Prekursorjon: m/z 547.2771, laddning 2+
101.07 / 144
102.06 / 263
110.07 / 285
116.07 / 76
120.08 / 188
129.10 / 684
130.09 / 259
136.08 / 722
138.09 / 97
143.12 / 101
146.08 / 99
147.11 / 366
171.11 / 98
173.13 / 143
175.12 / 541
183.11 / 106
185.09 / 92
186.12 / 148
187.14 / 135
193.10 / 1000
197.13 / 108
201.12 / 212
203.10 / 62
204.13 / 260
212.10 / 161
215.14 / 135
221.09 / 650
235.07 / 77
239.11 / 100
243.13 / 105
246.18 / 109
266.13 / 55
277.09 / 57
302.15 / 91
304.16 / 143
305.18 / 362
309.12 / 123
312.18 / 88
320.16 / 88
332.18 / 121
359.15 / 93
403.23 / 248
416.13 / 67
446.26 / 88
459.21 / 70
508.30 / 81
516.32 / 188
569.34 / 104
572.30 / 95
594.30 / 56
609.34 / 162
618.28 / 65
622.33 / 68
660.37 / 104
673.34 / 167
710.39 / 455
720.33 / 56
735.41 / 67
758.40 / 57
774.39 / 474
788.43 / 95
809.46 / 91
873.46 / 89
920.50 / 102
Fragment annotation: 175.12 (y1) | 312.18 (y2) | 459.21 (y3) | 572.30 (y4) | 673.34 (y5) | 774.39 (y6) | 873.46 (y7) | 221.09 (b2) | 320.16 (b3) | 508.30 (y4-CH4SO) | 609.34 (y5-CH4SO) | 710.39 (y6-CH4SO) | 809.46 (y7-CH4SO) | 302.15 (b3-H2O) | 193.10 (a2) | 110.07 (imm. H) | 136.08 (imm. Y)
Ranked matches:
- GYVTTLM[+15.9949]HR, confident
Mods: oxidation on M7
Calculated monoisotopic mass: 1092.5386 Da
Mass error: +0.9 ppm
Intensity explained: 44%
Bonds covered: 7 of 8
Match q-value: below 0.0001
Precursor neutral mass: 1092.540 Da

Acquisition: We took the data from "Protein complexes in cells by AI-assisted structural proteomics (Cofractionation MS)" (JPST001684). The sample was obtained from Bacillus subtilis subsp. subtilis str. 168. Recorded for this sample: strain: 168. Proteolysis was carried out with trypsin. MS/MS acquired on Q Exactive.